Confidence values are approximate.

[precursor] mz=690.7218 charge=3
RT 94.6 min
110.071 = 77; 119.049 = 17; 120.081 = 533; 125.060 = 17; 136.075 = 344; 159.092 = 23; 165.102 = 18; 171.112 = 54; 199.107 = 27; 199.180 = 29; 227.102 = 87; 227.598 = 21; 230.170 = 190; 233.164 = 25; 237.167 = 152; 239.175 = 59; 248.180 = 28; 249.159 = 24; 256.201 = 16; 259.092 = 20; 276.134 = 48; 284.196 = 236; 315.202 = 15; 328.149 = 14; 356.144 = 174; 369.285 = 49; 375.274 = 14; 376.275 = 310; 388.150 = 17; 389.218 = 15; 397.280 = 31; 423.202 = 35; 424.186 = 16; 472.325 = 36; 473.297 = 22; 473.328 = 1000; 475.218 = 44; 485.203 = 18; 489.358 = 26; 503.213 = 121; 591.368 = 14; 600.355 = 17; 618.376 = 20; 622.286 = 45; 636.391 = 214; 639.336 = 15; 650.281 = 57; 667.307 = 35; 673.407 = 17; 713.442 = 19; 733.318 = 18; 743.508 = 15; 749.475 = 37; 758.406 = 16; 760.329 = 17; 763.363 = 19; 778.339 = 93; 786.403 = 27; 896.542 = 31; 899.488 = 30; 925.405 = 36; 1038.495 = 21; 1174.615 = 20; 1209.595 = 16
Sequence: LGLIPEEFFQFLYPK(+229.16) (99%)
Modifications: a TMT 6/10/11-plex tag on K15
Monoisotopic mass: 2069.1440 Da
Cleavages seen: 9 of 14
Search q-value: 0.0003
From protein: ATP synthase peripheral stalk subunit b, mitochondrial (Atp5pb, Q9CQQ7)
Residues: 56-70
Neutral mass: 2069.144 Da
Order taken from the database: L1-G2, P5-F8, F9-Q10
Fragment matches: {"120.08": "immonium F", "136.08": "immonium Y", "171.11": "b2", "199.11": "internal-PE-CO", "227.10": "internal-PE", "230.17": "whole tag", "237.17": "y2++", "256.20": "a3", "259.09": "internal-EE", "276.13": "internal-FQ", "284.20": "b3", "356.14": "internal-PEE", "369.29": "a4", "376.28": "y1", "389.22": "internal-QFL", "397.28": "b4", "423.20": "internal-FFQ", "424.19": "internal-EFF", "473.33": "y2", "503.21": "internal-PEEF", "618.38": "y3-H2O", "636.39": "y3", "650.28": "internal-PEEFF", "749.48": "y4", "778.34": "internal-PEEFFQ", "896.54": "y5", "899.49": "b8", "1174.62": "b10"}

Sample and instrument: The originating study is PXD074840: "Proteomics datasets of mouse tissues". The sample derives from Mus musculus. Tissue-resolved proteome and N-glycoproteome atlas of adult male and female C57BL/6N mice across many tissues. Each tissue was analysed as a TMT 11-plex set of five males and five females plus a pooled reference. Sample details: strain: C57BL/6N; sex: male and female mixed in TMT set. Digestion: trypsin. Spectra were acquired by HCD fragmentation; the instrument was Orbitrap Exploris 240.